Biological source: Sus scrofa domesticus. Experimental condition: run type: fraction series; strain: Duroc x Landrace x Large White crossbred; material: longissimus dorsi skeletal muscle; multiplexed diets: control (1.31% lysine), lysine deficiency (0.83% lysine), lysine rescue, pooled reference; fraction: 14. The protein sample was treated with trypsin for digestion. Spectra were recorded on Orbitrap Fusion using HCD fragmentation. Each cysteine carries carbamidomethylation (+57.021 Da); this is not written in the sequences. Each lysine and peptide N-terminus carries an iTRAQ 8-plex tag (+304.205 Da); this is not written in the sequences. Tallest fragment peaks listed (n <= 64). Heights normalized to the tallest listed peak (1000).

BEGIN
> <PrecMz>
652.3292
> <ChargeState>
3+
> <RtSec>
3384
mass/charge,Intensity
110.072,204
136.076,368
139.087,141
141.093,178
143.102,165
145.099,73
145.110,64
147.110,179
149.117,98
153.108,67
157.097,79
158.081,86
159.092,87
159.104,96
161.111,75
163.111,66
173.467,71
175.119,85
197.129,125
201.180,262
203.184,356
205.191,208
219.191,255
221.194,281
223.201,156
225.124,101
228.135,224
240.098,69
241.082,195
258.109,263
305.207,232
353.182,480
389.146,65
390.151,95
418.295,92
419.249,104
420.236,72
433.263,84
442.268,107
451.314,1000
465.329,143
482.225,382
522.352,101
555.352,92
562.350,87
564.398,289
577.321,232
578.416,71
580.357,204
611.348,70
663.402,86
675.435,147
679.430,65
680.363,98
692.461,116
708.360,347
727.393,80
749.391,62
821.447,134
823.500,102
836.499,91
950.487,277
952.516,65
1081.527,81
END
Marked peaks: 451.314: y1, 580.357: y2, 727.393: y3, 419.249: b1, 577.321: b3, 708.360: b4, 821.447: b5, 950.487: b6, 1081.527: b7, 562.350: y2-H2O, 680.363: a4
Candidate: NTGMIEMFM[Oxidation]EK (prob. 98%)
Calculated mass: 1953.9824 Da; Error: -8.5 ppm; Share of listed intensity explained: 25%; Bonds covered: 9 of 10; Measured neutral mass: 1953.966 Da; Order not shown by the fragments: T2-G3